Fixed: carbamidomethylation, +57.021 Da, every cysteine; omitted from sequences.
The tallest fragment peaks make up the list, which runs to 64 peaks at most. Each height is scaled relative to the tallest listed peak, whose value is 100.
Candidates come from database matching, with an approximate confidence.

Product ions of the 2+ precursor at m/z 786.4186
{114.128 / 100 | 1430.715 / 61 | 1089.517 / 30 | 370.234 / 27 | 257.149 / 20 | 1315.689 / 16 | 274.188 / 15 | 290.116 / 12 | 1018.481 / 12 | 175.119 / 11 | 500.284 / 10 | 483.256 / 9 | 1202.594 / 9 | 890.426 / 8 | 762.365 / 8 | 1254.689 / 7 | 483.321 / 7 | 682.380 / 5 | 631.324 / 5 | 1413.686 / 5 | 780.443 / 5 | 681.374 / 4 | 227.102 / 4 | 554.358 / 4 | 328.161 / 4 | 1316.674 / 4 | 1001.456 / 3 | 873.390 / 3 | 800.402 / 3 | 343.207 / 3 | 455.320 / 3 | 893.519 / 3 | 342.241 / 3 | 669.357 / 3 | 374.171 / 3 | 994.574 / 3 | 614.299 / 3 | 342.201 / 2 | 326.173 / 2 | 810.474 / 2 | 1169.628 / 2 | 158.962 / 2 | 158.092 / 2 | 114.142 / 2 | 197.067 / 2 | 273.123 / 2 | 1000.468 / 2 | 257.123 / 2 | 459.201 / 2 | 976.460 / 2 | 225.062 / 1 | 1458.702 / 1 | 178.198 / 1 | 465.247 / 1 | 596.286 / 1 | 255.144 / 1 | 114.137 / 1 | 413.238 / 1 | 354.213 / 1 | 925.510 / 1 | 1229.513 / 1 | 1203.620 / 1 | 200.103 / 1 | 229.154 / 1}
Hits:
* [Dimethyl]-LDLIAQQMMPEVR - 90%
Mods: dimethylation on the N-terminus | Chemical formula: C68H118N18O20S2 | Calculated mass: 1570.8211 Da | Error: +1.0 ppm | Intensity explained: 83% | Bond coverage: 11 of 12 | Protein's organism: Mus musculus
Assigned peaks: a1 = 114.128 | y1-NH3 = 158.092 | y1 = 175.119 | int AQ = 200.103 | int PE = 227.102 | a2 = 229.154 | int QQ = 257.123 | b2 = 257.149 | y2 = 274.188 | int PEV = 326.173 | int AQQ = 328.161 | int DLI = 342.201 | a3 = 342.241 | b3 = 370.234 | int DLIA = 413.238 | a4 = 455.320 | int AQQM = 459.201 | y4-NH3 = 483.256 | b4 = 483.321 | y4 = 500.284 | b5 = 554.358 | y5-NH3 = 614.299 | y5 = 631.324 | y6 = 762.365 | b7 = 810.474 | y7-NH3 = 873.390 | y7 = 890.426 | y8-H2O = 1000.468 | y8-NH3 = 1001.456 | y8 = 1018.481 | y9 = 1089.517 | y10 = 1202.594 | y11 = 1315.689 | y12-NH3 = 1413.686 | y12 = 1430.715

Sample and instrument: Taxon: Mus musculus. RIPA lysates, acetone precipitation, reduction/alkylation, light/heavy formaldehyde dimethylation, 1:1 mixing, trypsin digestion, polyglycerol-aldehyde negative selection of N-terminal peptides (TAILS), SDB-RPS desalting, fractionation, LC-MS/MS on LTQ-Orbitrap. The sample: strain: C57BL/6; material: primary cortical neurons (embryonic, 7 days in vitro); medium: neurobasal medium with B27; extract: N-terminal peptide enrichment (TAILS); fraction: fraction 1. enzyme=trypsin. The peptide ions were fragmented by HCD; the mass spectrometer was LTQ Orbitrap.